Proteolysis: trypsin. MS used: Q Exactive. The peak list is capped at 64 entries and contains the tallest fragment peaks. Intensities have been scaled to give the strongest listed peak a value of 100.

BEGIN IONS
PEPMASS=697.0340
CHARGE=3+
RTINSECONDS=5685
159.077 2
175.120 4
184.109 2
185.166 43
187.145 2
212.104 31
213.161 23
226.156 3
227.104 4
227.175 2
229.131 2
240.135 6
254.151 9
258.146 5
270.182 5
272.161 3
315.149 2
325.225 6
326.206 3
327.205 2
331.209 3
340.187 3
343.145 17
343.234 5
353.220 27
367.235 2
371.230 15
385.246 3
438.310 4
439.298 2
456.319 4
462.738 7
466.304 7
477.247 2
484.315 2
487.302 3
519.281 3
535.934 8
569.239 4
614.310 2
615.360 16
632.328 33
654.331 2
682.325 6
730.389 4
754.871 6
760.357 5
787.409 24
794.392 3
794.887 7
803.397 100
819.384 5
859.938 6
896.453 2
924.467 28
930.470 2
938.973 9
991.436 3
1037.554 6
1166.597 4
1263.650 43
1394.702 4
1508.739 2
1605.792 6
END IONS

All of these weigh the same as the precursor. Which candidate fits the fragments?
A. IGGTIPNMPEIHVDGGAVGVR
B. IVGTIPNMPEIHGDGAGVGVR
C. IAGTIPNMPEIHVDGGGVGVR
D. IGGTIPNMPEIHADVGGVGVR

Answer: B, IVGTIPNMPEIHGDGAGVGVR. Tally of matched b and y ions: 5 for A, 24 for B, 4 for C and 3 for D.

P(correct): 0.99
Annotated peaks: {"internal-GT": 159.077, "y1": 175.120, "internal-PN-28": 184.109, "a2": 185.166, "internal-PN": 212.104, "b2": 213.161, "internal-PE": 227.104, "internal-VGT-18": 240.135, "internal-GTI-18": 254.151, "internal-VGT": 258.146, "b3": 270.182, "internal-GTI": 272.161, "y3": 331.209, "internal-PEI": 340.187, "internal-PNM": 343.145, "a4": 343.234, "b4-18": 353.220, "b4": 371.230, "a5": 456.319, "y10(2+)": 462.738, "b5-18": 466.304, "internal-PEIH": 477.247, "b5": 484.315, "y5": 487.302, "y11(2+)": 519.281, "internal-PNMPE": 569.239, "y7": 615.360, "y13(2+)": 632.328, "internal-PNMPEI": 682.325, "y8": 730.389, "y15(2+)": 754.871, "y9": 787.409, "y16-18(2+)": 794.392, "y16-17(2+)": 794.887, "y16(2+)": 803.397, "y17(2+)": 859.938, "y10": 924.467, "y19(2+)": 938.973, "y11": 1037.554, "y12": 1166.597, "y13": 1263.650, "y14": 1394.702, "y15": 1508.739, "y16": 1605.792}